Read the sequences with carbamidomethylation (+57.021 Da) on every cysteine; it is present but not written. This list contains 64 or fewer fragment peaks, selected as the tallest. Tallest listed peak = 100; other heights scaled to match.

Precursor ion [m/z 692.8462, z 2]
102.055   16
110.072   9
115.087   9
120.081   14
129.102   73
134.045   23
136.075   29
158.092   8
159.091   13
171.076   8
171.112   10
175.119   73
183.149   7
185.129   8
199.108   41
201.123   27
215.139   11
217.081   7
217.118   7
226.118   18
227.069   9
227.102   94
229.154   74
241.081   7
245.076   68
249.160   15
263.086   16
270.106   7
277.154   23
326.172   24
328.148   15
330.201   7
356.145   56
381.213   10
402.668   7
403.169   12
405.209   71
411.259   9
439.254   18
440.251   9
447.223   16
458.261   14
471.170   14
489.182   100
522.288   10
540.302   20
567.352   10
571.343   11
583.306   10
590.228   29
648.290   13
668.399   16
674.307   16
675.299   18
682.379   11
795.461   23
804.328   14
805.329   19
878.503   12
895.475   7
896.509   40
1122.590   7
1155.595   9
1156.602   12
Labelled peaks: 102.055 immonium E; 134.045 y1; 201.123 a2; 245.076 y2-H2O; 263.086 y2; 326.172 internal-PEV; 328.148 internal-TPE; 356.145 internal-PEE; 411.259 internal-VITP; 439.254 internal-PEVI; 471.170 y4-H2O; 489.182 y4; 540.302 internal-PEVIT; 583.306 b5; 590.228 y5; 682.379 b6; 795.461 b7; 878.503 b8-H2O; 896.509 b8; 1122.590 b10
Candidate: DLKPEVITPEEN(deam) (prob. 99%)
Modified residues: deamidation on N12 | Chemical formula: C60H97N13O24 | Theoretical neutral mass: 1383.6769 Da | Explained intensity: 38% | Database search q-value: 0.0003

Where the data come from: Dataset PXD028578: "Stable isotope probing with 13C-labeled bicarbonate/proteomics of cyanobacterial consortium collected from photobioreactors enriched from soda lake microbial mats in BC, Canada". Experimental condition: organism: cyanobacterial consortium (Candidatus Phormidium alkaliphilum with heterotrophic bacteria); material: cell pellet; treatment: 13C-bicarbonate (2% 13C); setting: stirred photobioreactor, 16:8 h light:dark. Protease used: trypsin. Measured on Q Exactive (HCD).